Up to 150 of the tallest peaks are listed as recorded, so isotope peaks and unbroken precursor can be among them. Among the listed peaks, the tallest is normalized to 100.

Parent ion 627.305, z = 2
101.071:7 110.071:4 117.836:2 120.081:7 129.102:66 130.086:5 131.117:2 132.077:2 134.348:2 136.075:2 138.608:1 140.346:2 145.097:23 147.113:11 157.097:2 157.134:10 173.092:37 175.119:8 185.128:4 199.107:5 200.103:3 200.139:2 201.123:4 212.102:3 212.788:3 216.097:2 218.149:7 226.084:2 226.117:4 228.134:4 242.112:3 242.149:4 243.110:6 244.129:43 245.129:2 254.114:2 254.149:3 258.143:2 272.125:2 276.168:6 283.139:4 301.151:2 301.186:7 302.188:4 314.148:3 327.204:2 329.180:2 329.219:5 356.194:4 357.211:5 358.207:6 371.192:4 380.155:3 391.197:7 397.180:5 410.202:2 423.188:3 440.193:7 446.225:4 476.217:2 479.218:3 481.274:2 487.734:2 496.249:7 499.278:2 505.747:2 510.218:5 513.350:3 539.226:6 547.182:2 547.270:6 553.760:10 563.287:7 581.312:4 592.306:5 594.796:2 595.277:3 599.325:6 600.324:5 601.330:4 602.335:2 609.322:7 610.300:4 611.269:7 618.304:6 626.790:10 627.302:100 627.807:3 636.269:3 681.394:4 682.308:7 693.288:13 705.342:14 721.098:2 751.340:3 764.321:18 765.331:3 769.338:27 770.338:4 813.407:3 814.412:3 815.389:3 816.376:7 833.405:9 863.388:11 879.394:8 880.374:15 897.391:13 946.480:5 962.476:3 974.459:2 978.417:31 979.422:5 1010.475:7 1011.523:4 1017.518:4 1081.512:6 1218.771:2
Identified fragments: 101.071: immonium Q, 129.102: y1-H2O, 130.086: y1-NH3, 145.097: a2, 147.113: y1, 173.092: b2, 226.117: b3-H2O, 244.129: b3, 258.143: y2-H2O, 329.180: internal LQS, 329.219: a4, 357.211: b4, 423.188: y3, 440.193: y8-H2O(2+), 446.225: y4-CH4SO, 505.747: y9(2+), 510.218: y4, 547.270: y5-CH4SO, 611.269: y5, 618.304: precursor-H2O(2+), 627.302: precursor(2+), 627.807: precursor(2+)+i, 682.308: y6, 705.342: y7-CH4SO, 751.340: y7-H2O, 769.338: y7, 770.338: y7+i, 813.407: b9-H2O, 814.412: b9-H2O+i, 879.394: y8-H2O, 880.374: y8-NH3, 897.391: y8, 946.480: y9-CH4SO, 1010.475: y9, 1017.518: y10-CH4SO, 1081.512: y10
Plausible peptides:
  TAALQSATSM[Oxidation]EK, 99%
Modified residues: oxidation on M10; Chemical formula: C50H88N14O21S; Intensity explained: 55%; Protein match: Dystrophin (Dmd, P11531); Position in protein: 2062-2073; Order not fixed by the main ion series: T1-A2, M10-E11

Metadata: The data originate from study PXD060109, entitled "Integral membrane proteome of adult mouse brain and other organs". The sample under study is from Mus musculus. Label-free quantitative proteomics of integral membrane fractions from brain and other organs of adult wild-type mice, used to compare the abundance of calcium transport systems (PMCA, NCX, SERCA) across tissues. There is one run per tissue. Sample details: genotype: wild type; material: heart; extract: integral membrane fraction (carbonate-extracted); time: adult. Peptides were generated by digestion with trypsin.